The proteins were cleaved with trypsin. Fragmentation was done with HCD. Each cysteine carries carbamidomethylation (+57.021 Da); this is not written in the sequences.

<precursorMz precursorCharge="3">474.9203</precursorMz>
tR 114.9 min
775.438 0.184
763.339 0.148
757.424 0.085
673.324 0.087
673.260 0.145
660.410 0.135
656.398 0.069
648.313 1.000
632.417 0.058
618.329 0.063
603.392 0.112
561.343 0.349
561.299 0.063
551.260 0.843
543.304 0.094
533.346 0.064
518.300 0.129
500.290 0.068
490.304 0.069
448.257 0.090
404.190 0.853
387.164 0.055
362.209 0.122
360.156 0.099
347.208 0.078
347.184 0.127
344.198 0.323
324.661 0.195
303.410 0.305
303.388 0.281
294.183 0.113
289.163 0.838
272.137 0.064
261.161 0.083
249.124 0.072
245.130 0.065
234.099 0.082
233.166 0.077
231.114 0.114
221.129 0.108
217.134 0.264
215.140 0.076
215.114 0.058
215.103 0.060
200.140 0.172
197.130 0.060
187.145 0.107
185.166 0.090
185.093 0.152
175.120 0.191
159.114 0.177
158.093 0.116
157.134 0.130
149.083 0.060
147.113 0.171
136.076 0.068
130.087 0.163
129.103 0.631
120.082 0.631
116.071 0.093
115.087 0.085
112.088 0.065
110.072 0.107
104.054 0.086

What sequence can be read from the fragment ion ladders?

Charge 3+ and m/z 474.9203 put the neutral mass of the precursor at 1421.739 Da.

Take water plus a proton (19.018) as the start and read the y series from the C-terminus:
y1 175.120: +156.102 = R
y 289.163: +114.043 = possibly N, or G + G
y 404.190: +115.027 = D
y 551.260: +147.070 = F
y 648.313: +97.053 = P
y 763.339: +115.026 = D
MH+ exceeds the last y ion by 659.41, corresponding to an open gap

b ions: N-terminus first, starting mass one proton (1.007):
b2 200.140: +199.133 = a gap consistent with A + K
b3 347.208: +147.068 = F
b4 448.257: +101.049 = T
b5 561.343: +113.086 = L/I
b6 660.410: +99.067 = V
b7 775.438: +115.028 = D

So far the sequence reads [199.133 Da]FTLVDPFD[114.043 Da]R, with masses in place of the unread parts. Any L could be I.

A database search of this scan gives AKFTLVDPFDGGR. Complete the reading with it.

199.133 Da is AK, whose residues add up to 199.132.
114.043 Da is GG, whose residues add up to 114.043.
Peptide mass: 1421.730 Da (calculated).

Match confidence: 0.98
Peak labels: 112.088 -> immonium R-NH3, 120.082 -> immonium F, 158.093 -> y(1)-NH3, 175.120 -> y(1), 187.145 -> int. TL-CO, 197.130 -> int. TL-H2O, 200.140 -> b(2), 215.103 -> int. VD, 215.114 -> y(2)-NH3, 215.140 -> int. TL, 217.134 -> int. PF-CO, 221.129 -> int. FT-CO, 231.114 -> int. FT-H2O, 245.130 -> int. PF, 249.124 -> int. FT, 272.137 -> y(3)-NH3, 289.163 -> y(3), 324.661 -> y(6)++, 344.198 -> int. FTL-H2O, 347.208 -> b(3), 360.156 -> int. DPF, 362.209 -> int. FTL, 387.164 -> y(4)-NH3, 404.190 -> y(4), 448.257 -> b(4), 490.304 -> int. KFTL, 533.346 -> a(5), 551.260 -> y(5), 561.343 -> b(5), 632.417 -> a(6), 648.313 -> y(6), 660.410 -> b(6), 757.424 -> b(7)-H2O, 763.339 -> y(7), 775.438 -> b(7)